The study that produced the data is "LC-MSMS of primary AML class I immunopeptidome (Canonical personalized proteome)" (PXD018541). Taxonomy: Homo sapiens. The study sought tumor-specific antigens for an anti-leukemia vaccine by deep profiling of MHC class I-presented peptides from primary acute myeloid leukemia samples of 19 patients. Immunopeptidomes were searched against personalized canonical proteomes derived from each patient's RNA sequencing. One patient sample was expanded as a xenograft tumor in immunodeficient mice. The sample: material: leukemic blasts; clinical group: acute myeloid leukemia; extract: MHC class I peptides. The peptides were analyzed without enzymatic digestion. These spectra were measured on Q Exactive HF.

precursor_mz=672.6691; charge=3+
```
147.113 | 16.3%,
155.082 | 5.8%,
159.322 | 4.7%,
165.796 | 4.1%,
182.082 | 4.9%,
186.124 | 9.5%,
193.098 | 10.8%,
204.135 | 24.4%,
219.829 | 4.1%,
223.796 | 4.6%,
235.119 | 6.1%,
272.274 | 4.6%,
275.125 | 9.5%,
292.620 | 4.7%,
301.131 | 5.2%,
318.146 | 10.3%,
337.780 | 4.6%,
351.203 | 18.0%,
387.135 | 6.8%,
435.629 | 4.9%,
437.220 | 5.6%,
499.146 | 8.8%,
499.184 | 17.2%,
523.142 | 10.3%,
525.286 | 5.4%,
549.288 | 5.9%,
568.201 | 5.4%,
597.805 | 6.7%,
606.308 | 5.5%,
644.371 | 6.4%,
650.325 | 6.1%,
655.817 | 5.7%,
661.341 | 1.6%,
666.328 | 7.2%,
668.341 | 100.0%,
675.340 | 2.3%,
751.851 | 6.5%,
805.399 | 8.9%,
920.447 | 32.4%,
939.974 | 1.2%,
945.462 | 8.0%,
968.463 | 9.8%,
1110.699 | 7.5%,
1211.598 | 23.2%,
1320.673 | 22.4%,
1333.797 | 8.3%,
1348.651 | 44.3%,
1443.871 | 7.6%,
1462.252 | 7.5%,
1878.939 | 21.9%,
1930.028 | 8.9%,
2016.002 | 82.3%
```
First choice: HHRINFDKYHPGYFGK
Confidence in the match: firm, 99%
Alternative assignments: nothing close
Chemical formula: C95H130N28O22
Theoretical neutral mass: 2014.9914 Da
Matched intensity: 60%
Bond coverage: 9 of 15
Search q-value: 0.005
Source protein: Large ribosomal subunit protein uL15 (RPL27A, P46776)
Position in protein: 40-55
Taxon: Homo sapiens
Assignments:
668.341: y6
2016.002: p
920.447: b7
204.135: y2
1211.598: b9
1878.939: y15
351.203: y3
147.113: y1
318.146: int(PGY)
968.463: y8
186.124: y2-H2O
275.125: b2
805.399: y7
666.328: b10-NH3++
235.119: int(HP)
155.082: int(PG)
606.308: b9++
301.131: int(YH)
939.974: y15++